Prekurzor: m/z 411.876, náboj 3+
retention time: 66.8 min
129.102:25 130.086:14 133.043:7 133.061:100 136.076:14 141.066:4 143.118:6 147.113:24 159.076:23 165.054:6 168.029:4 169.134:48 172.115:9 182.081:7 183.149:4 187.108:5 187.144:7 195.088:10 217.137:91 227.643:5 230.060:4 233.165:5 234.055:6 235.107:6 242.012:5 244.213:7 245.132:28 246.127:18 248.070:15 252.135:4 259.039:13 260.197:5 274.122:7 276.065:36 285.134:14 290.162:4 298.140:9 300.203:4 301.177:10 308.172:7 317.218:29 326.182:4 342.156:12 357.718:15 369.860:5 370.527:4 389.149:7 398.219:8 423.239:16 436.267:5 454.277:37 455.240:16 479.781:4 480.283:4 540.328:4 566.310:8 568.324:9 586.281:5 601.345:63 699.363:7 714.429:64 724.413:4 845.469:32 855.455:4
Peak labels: 714.429 y6, 601.345 y5, 454.277 y4, 276.065 b2, 845.469 y7, 317.218 y3, 129.102 y1-H2O, 147.113 y1, 423.239 y7 2+, 455.240 internal IFHG, 248.070 a2, 357.718 y6 2+, 130.086 y1-NH3, 342.156 internal FHG, 301.177 y5 2+, 398.219 internal IFH, 308.172 internal HGL, 133.043 imm C(cam), 389.149 b3, 260.197 y2, 436.267 y4-H2O, 227.643 y4 2+, 480.283 y8 2+ isotope, 479.781 y8 2+
Likeliest peptide: DC[Carbamidomethyl]LMIFHGLK (99%)
Modified residues: carbamidomethylation on C2 | Intensity explained: 47% | Backbone bonds with an ion: 8 of 9 | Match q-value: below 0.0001 | Observed mass: 1232.606 Da

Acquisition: The sample is from Entamoeba histolytica HM-1:IMSS. Sample conditions: strain: HM-1:IMSS; material: trophozoites; genotype: empty vector (pEhEx-HA mock); treatment: DSP crosslinking; medium: BIS medium; extract: anti-HA co-immunoprecipitation eluate. The proteins had been digested by trypsin. Data acquired on Orbitrap Fusion Lumos.